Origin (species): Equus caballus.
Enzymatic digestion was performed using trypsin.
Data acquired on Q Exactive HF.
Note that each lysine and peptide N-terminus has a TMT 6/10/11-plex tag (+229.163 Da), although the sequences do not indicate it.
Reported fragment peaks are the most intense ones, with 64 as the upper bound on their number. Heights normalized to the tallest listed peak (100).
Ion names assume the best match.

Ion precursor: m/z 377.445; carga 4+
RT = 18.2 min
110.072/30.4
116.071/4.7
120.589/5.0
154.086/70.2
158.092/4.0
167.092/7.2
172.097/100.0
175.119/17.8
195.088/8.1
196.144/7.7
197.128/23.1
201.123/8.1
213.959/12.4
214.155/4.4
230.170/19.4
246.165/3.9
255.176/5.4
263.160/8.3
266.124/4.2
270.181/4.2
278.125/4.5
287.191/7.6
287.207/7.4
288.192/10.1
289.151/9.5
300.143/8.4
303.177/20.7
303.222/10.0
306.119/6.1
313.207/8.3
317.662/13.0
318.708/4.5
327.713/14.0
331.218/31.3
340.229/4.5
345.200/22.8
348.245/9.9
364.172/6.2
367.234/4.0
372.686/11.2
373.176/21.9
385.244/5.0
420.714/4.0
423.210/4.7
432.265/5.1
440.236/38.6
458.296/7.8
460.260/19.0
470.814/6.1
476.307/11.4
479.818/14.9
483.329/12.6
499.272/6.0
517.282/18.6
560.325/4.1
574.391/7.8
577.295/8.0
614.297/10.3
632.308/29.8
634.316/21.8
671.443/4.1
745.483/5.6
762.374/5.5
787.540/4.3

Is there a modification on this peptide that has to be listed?
Modifications to report: none.

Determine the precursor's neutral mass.
1505.751 Da, calculated as (m/z − 1.00728) × 4.

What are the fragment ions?
y1 175.12; y2 303.18; y3 440.24; y4 577.30; y4(2+) 289.15; y5 634.32; y5(2+) 317.66; y6 762.37; b1 331.22; b2 460.26; b3 517.28; b4 632.31; y1-NH3 158.09; y3-NH3 423.21; b3-H2O 499.27; b4-H2O 614.30; a1 303.22; a2 432.27; Imm-H 110.07; cleaved tag 230.17

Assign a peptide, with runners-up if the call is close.
TEGDLQGHHQR
Reliability: 99%
Other candidates: nothing close

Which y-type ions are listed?
y1, y2, y3, y4, y5 and y6.

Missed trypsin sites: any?
None were missed.

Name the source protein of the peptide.
Complex I intermediate-associated protein 30, mitochondrial (NDUFAF1, A0A9L0S654), residues 56 to 66.